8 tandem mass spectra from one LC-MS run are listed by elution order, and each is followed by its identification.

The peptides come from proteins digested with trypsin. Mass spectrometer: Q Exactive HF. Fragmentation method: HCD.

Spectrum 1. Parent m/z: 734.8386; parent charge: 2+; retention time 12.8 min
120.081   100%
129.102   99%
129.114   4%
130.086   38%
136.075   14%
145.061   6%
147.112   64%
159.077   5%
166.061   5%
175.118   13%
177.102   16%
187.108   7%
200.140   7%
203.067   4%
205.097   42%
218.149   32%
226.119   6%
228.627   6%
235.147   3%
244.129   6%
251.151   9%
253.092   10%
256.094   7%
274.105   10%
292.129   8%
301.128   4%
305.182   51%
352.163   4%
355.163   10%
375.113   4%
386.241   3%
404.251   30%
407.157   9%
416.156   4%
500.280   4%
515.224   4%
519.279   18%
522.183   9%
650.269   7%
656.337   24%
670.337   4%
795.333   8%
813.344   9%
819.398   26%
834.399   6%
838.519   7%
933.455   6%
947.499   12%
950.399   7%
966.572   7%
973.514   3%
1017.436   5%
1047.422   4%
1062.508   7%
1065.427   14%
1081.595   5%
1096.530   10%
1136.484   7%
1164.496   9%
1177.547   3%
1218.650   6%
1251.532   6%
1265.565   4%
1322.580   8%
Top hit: FGSDDKYHDVSAK - very strong
Labelled peaks: 120.081 (imm F); 129.102 (y1-H2O); 130.086 (y1-NH3); 136.075 (imm Y); 145.061 (internal GS); 147.112 (y1); 159.077 (internal SA); 177.102 (a2); 187.108 (internal VS); 200.140 (y2-H2O); 203.067 (internal SD); 205.097 (b2); 218.149 (y2); 244.129 (internal DK); 253.092 (internal HD); 292.129 (b3); 301.128 (internal YH); 305.182 (y3); 352.163 (internal HDV); 375.113 (internal GSDD); 386.241 (y4-H2O); 404.251 (y4); 407.157 (b4); 416.156 (internal YHD); 515.224 (internal YHDV); 519.279 (y5); 522.183 (b5); 650.269 (b6); 656.337 (y6); 795.333 (b7-H2O); 813.344 (b7); 819.398 (y7); 947.499 (y8); 950.399 (b8); 1047.422 (b9-H2O); 1062.508 (y9); 1065.427 (b9); 1164.496 (b10); 1177.547 (y10); 1251.532 (b11); 1322.580 (b12)

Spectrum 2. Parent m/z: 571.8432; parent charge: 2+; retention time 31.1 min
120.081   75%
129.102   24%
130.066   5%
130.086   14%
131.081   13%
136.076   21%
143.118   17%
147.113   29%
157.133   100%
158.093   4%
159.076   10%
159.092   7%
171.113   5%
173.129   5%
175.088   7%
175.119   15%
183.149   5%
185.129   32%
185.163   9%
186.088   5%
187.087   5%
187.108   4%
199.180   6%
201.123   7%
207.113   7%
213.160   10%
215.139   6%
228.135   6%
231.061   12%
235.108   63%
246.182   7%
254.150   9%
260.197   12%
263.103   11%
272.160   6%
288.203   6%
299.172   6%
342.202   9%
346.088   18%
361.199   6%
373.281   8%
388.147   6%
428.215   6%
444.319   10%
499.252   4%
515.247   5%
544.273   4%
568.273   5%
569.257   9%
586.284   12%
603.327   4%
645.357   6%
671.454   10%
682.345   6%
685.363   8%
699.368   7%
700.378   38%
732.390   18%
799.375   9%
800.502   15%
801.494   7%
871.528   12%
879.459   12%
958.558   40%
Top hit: ALSAENLAIIK - very strong
Labelled peaks: 129.102 (y1-H2O); 130.086 (y1-NH3); 147.113 (y1); 157.133 (a2); 185.129 (b2); 254.150 (b3-H2O); 260.197 (y2); 272.160 (b3); 299.172 (internal NLA); 373.281 (y3); 428.215 (internal AENL); 444.319 (y4); 568.273 (b6-H2O); 569.257 (b6-NH3); 586.284 (b6); 682.345 (b7-NH3); 699.368 (b7); 871.528 (y8); 958.558 (y9)

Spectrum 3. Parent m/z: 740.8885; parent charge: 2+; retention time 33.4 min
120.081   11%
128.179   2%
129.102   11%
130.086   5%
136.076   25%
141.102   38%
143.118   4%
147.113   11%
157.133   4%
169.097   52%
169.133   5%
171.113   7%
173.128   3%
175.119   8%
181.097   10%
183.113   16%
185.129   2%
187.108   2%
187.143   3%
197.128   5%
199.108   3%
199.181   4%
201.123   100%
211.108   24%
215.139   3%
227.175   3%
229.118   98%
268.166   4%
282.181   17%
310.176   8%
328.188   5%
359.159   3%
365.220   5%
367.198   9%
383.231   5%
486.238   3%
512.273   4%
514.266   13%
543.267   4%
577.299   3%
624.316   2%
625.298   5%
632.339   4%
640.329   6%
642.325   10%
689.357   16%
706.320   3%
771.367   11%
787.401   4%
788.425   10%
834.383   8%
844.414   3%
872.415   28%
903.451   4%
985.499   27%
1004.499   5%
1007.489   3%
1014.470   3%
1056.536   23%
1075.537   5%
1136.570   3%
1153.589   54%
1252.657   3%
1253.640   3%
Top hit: EVVPALTEQFGYK - very strong
Labelled peaks: 120.081 (imm F); 129.102 (y1-H2O); 130.086 (y1-NH3); 136.076 (imm Y); 141.102 (internal PA-CO); 147.113 (y1); 157.133 (internal AL-CO); 169.097 (internal PA); 169.133 (internal VP-CO); 185.129 (internal AL); 187.143 (internal LT-CO); 197.128 (internal VP); 201.123 (a2); 211.108 (b2-H2O); 215.139 (internal LT); 229.118 (b2); 268.166 (internal VPA); 282.181 (internal PAL); 310.176 (y2); 328.188 (b3); 359.159 (internal TEQ); 367.198 (y3); 383.231 (internal PALT); 512.273 (internal PALTE); 514.266 (y4); 577.299 (y10^2+); 625.298 (y5-NH3); 640.329 (internal PALTEQ); 642.325 (y5); 771.367 (y6); 872.415 (y7); 985.499 (y8); 1056.536 (y9); 1136.570 (y10-NH3); 1153.589 (y10); 1252.657 (y11)

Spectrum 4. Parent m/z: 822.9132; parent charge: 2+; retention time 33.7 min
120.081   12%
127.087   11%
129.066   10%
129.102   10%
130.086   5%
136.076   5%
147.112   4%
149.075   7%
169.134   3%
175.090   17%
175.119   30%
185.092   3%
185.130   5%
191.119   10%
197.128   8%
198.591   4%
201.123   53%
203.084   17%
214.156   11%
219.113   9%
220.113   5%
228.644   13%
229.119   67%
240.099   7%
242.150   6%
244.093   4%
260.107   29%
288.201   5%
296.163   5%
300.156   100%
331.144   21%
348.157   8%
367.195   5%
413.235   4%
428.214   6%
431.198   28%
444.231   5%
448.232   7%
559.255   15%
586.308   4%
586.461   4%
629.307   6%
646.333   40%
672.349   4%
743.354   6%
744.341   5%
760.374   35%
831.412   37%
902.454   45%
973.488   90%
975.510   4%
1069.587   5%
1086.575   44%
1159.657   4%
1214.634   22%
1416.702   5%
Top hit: DIAMQIAAANPTC(cam)IR - very strong
Labelled peaks: 175.090 (internal AM-CO); 175.119 (y1); 185.130 (internal IA); 201.123 (a2); 203.084 (internal AM); 214.156 (internal QI-CO); 229.119 (b2); 242.150 (internal QI); 260.107 (internal MQ); 288.201 (y2); 300.156 (b3); 331.144 (internal AMQ); 431.198 (b4); 444.231 (internal IAMQ); 448.232 (y3); 559.255 (b5); 629.307 (y5-NH3); 646.333 (y5); 672.349 (b6); 743.354 (y6-NH3); 760.374 (y6); 831.412 (y7); 902.454 (y8); 973.488 (y9); 1086.575 (y10); 1214.634 (y11); 1416.702 (y13)

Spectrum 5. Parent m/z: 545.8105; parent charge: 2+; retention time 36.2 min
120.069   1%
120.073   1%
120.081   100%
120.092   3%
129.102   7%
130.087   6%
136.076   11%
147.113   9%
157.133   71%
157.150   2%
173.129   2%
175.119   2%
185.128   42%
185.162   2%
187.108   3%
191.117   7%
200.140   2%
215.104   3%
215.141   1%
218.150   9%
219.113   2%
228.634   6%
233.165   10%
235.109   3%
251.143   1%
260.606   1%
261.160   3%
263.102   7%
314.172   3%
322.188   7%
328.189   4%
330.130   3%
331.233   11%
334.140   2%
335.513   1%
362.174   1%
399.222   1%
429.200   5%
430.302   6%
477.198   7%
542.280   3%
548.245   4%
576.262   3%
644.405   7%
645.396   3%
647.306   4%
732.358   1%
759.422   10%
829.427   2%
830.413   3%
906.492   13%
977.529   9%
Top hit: IAFDVDVLAK - very strong
Labelled peaks: 120.081 (imm F); 129.102 (y1-H2O); 130.087 (y1-NH3); 147.113 (y1); 157.133 (a2); 185.128 (b2); 187.108 (internal DV-CO); 191.117 (internal AF-CO); 200.140 (y2-H2O); 215.104 (internal DV); 218.150 (y2); 219.113 (internal AF); 235.109 (internal FD-CO); 263.102 (internal FD); 314.172 (internal VDV); 328.189 (internal DVL); 330.130 (internal DVD); 331.233 (y3); 334.140 (internal AFD); 399.222 (internal DVLA); 429.200 (internal DVDV); 430.302 (y4); 477.198 (internal FDVD); 644.405 (y6); 759.422 (y7); 906.492 (y8); 977.529 (y9)

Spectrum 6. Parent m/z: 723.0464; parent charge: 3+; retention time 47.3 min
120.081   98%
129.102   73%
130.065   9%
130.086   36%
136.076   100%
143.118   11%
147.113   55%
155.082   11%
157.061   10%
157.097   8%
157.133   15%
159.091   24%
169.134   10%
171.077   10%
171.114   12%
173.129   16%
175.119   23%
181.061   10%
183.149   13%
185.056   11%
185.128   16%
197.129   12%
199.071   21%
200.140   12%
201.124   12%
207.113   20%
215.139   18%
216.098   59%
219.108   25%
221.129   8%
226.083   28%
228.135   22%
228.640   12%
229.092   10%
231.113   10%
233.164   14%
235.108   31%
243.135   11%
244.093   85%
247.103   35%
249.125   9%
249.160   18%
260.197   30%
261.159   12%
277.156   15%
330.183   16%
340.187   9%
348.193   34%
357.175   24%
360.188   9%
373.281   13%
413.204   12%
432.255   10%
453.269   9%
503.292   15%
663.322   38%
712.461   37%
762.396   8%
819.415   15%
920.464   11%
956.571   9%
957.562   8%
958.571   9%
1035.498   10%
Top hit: FTVLNIFPSLDTGVC(cam)AASVR - very strong
Labelled peaks: 120.081 (imm F); 175.119 (y1); 221.129 (a2); 231.113 (b2-H2O); 249.125 (b2); 330.183 (b3-H2O); 348.193 (b3); 413.204 (internal PSLD); 432.255 (y4); 503.292 (y5); 663.322 (y6); 762.396 (y7); 819.415 (y8); 920.464 (y9); 1035.498 (y10)

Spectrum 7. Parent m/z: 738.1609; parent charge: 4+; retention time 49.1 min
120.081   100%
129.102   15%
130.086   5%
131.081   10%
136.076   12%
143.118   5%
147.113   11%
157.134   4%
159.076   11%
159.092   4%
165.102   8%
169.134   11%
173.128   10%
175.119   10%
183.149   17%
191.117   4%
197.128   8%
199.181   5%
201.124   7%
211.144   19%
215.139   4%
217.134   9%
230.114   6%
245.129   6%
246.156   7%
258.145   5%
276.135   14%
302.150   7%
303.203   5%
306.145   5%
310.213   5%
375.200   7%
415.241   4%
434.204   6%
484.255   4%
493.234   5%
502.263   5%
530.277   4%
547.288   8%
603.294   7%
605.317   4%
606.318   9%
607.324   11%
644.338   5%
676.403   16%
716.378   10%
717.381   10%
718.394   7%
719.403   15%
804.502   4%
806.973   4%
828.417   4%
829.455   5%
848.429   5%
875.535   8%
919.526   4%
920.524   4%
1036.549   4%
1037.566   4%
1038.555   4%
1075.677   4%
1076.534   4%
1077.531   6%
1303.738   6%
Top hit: SAFQLPFGLSAAFPLVNNSIAKPYLGVK - strong
Labelled peaks: 120.081 (imm F); 129.102 (y1-H2O); 130.086 (y1-NH3); 131.081 (a2); 136.076 (imm Y); 147.113 (y1); 159.076 (b2); 230.114 (internal SAA); 258.145 (internal GLS); 302.150 (internal PFG); 303.203 (y3); 306.145 (b3); 310.213 (internal PLV); 434.204 (b4); 502.263 (internal PFGLS); 547.288 (b5); 644.338 (b6); 676.403 (y6); 804.502 (y7); 806.973 (y15^2+); 848.429 (b8); 875.535 (y8); 1303.738 (y12)

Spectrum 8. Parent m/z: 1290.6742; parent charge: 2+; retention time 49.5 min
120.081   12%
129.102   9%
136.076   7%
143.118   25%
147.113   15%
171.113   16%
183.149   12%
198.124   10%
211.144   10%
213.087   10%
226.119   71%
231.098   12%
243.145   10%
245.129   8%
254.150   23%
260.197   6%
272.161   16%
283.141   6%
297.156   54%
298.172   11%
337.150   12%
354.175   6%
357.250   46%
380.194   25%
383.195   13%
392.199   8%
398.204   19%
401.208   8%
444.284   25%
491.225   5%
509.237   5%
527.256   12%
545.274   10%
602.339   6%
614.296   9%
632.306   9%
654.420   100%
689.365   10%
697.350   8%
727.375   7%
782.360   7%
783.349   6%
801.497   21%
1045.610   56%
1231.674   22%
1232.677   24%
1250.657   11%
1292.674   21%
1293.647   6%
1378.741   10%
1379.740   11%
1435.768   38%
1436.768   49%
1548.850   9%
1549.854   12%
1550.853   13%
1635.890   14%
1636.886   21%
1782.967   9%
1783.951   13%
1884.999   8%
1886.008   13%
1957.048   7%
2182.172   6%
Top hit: GITEPQATFSIGFGEPFFPLSPLK - very strong
Labelled peaks: 120.081 (imm F); 129.102 (y1-H2O); 143.118 (a2); 147.113 (y1); 171.113 (b2); 183.149 (internal PL-CO); 198.124 (internal PQ-CO); 211.144 (internal PL); 213.087 (internal TE-H2O); 226.119 (internal PQ); 231.098 (internal TE); 245.129 (internal PF); 254.150 (b3-H2O); 260.197 (y2); 272.161 (b3); 297.156 (internal PQA); 357.250 (y3); 383.195 (b4-H2O); 392.199 (internal PFF); 398.204 (internal PQAT); 401.208 (b4); 444.284 (y4); 545.274 (internal PQATF); 602.339 (internal PFFPL); 632.306 (internal PQATFS); 654.420 (y6); 689.365 (internal PFFPLS); 697.350 (b7); 1045.610 (y9); 1231.674 (y11); 1232.677 (y11 M+1); 1378.741 (y12); 1379.740 (y12 M+1); 1435.768 (y13); 1436.768 (y13 M+1); 1548.850 (y14); 1549.854 (y14 M+1); 1550.853 (y14 M+2); 1635.890 (y15); 1636.886 (y15 M+1); 1782.967 (y16)